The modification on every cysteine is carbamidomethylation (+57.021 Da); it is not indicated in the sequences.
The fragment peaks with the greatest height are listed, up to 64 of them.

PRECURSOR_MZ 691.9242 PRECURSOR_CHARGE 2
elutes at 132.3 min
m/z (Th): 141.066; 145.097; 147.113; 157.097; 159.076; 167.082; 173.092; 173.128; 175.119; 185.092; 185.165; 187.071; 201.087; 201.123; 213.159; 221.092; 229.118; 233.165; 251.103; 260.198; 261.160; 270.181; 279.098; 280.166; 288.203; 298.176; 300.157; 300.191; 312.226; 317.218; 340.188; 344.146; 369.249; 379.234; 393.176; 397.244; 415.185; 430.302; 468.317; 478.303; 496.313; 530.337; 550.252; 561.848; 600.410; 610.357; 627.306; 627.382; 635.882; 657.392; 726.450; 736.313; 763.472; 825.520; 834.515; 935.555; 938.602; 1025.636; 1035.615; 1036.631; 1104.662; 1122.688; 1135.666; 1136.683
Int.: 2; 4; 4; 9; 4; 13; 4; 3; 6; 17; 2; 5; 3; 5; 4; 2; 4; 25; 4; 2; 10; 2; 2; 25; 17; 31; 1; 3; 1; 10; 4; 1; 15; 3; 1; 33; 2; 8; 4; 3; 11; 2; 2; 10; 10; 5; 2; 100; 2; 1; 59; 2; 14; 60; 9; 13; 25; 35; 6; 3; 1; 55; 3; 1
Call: IFPSLVVPLEIR
Probability: 0.99
Mods: none | Chemical formula: C67H111N15O16 | Theoretical neutral mass: 1381.8333 Da | Matched intensity: 78% | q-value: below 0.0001 | Source protein: Phosphoenolpyruvate carboxylase (ppc, Q6MQ73) | Location: 367-378 | Taxon: Bdellovibrio bacteriovorus
Peak assignments: 175.119 [y1], 288.203 [y2], 627.382 [y5], 726.450 [y6], 825.520 [y7], 938.602 [y8], 1025.636 [y9], 1122.688 [y10], 561.848 [y10++], 261.160 [b2], 657.392 [b6], 610.357 [y5-NH3], 233.165 [a2], 157.097 [int PS-CO], 167.082 [int PS-H2O], 173.128 [int SL-CO], 185.092 [int PS], 185.165 [int LV-CO], 201.123 [int SL], 213.159 [int LV], 280.166 [int PSL-H2O], 298.176 [int PSL], 300.191 [int SLV], 312.226 [int LVV], 340.188 [int PLE], 397.244 [int PSLV], 496.313 [int PSLVV]
Probably mixed in: ADIDYGTAESLTAYGIIGLK (3+, m/z 691.03): 147.113 [y1], 187.071 [b2], 260.198 [y2], 300.157 [b3], 317.218 [y3], 415.185 [b4], 430.302 [y4], 600.410 [y6], 736.313 [b7], 763.472 [y7], 935.555 [y9], 1135.666 [y11]

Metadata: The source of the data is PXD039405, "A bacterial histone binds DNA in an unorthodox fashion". Conditions of this sample: organism: Bdellovibrio bacteriovorus; material: cells; extract: whole cell extract; method: Q Exactive, HCD, 120 min gradient. Protein digestion was performed with trypsin. Method used for fragmentation: HCD.